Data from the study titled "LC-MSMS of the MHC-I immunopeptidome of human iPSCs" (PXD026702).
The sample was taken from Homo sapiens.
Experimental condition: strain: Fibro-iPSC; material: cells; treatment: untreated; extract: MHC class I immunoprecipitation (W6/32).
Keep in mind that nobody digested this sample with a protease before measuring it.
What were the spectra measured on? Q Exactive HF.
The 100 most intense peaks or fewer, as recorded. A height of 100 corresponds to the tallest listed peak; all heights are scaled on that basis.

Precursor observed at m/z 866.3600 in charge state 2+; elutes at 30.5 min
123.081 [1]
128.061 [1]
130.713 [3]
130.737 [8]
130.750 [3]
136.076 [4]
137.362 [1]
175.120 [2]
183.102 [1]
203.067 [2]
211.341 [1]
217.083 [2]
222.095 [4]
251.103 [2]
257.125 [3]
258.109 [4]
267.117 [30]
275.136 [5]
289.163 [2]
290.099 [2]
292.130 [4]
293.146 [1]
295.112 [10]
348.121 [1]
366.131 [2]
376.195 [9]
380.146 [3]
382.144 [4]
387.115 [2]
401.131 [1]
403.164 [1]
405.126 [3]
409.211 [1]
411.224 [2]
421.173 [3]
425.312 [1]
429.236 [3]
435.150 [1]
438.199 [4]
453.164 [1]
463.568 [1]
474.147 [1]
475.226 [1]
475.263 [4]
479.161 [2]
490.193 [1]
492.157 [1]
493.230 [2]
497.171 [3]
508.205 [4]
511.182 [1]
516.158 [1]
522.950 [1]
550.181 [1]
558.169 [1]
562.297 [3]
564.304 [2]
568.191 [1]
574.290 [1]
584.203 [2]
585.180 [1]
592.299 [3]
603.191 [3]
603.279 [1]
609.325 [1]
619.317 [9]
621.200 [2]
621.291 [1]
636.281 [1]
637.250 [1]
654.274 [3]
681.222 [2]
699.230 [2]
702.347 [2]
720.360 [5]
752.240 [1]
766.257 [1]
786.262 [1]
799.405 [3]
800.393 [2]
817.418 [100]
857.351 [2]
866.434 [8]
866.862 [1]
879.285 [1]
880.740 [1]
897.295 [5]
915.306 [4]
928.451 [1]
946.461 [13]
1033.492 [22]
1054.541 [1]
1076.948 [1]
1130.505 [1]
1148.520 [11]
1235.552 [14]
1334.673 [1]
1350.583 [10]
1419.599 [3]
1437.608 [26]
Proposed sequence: MYSDSDSEPTGSVSNR [99%]
Formula: C68H106N20O31S
Error: +0.1 ppm
Backbone bonds with an ion: 14 of 15
Source protein: E3 ubiquitin-protein ligase RLIM (RLIM, Q9NVW2)
Residues: 420-435
Taxon: Homo sapiens
Precursor neutral mass: 1730.705 Da
Order not shown by the fragments: M1-Y2
Marked peaks: immonium Y 136.076, y1 175.120, SD internal 203.067, SE internal 217.083, YS internal 251.103, a2 267.117, y2 289.163, SDS internal 290.099, b2 295.112, YSD-H2O internal 348.121, YSD internal 366.131, y3 376.195, b3 382.144, SDSD internal 405.126, y8(2+) 409.211, YSDS internal 453.164, y4 475.263, b4-H2O 479.161, b4 497.171, y5 562.297, b5 584.203, y6 619.317, b6-H2O 681.222, b6 699.230, y7 720.360, b7 786.262, y8-H2O 799.405, y8-NH3 800.393, y8 817.418, precursor-H2O(2+) 857.351, b8-H2O 897.295, b8 915.306, y9-H2O 928.451, y9 946.461, y10 1033.492, y11-H2O 1130.505, y11 1148.520, y12 1235.552, y13 1350.583, y14-H2O 1419.599, y14 1437.608